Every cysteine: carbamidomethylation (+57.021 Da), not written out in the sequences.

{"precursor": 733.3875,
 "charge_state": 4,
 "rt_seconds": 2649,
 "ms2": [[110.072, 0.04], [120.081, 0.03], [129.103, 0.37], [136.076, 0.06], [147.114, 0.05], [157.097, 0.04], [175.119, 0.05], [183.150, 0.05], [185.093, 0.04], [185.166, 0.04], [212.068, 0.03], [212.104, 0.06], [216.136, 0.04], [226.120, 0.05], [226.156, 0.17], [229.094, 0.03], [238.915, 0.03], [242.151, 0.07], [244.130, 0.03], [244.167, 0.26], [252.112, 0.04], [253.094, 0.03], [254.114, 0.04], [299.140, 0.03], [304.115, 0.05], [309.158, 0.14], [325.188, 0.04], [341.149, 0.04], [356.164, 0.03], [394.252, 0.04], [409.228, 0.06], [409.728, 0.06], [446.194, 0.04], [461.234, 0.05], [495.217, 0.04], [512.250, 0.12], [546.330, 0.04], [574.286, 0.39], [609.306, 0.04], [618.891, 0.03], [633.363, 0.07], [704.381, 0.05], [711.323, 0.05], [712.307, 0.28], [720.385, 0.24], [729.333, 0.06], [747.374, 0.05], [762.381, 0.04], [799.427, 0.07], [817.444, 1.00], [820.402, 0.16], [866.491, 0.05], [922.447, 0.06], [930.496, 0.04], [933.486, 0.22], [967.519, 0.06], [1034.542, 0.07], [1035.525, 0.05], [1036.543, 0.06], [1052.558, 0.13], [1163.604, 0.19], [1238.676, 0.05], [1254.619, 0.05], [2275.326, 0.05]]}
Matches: {"QTFTHNPLLQPGKDNPPNIPSSSSKPK picked at isotope +1": 0.90}
Theoretical neutral mass: 2928.5094 Da
Share of listed intensity explained: 78%
Cleavages seen: 9 of 26
Protein's organism: Homo sapiens
Neutral mass: 2929.521 Da (M+1 peak)
Peak labels: 147.11 y(1), 244.17 y(2), 546.33 y(5), 633.36 y(6), 720.39 y(7), 817.44 y(8), 409.23 y(8)(2+), 1238.68 y(12), 729.33 b(6), 1052.56 b(9), 129.10 y(1)-18, 226.16 y(2)-18, 799.43 y(8)-18, 930.50 y(18)-18(2+), 212.10 b(2)-18, 299.14 b(5)-18(2+), 711.32 b(6)-18, 712.31 b(6)-17, 356.16 b(6)-18(2+), 922.45 b(8)-17, 461.23 b(8)-18(2+), 1034.54 b(9)-18, 1035.53 b(9)-17, 1163.60 b(10)-17, 157.10 int PS-28, 185.09 int PS, 216.14 int SK, 226.12 int QP, 242.15 int LQ, 244.13 int KD, 252.11 int HN, 309.16 int NPP, 325.19 int NPL, 446.19 int PSSSS, 512.25 int PGKDN, 574.29 int PSSSSK, 609.31 int PGKDNP, 110.07 imm(H), 120.08 imm(F), 409.73 y(8)(2+) iso1

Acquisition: Taxon: Homo sapiens. Cleavage enzyme: trypsin. Fragmentation was done with HCD.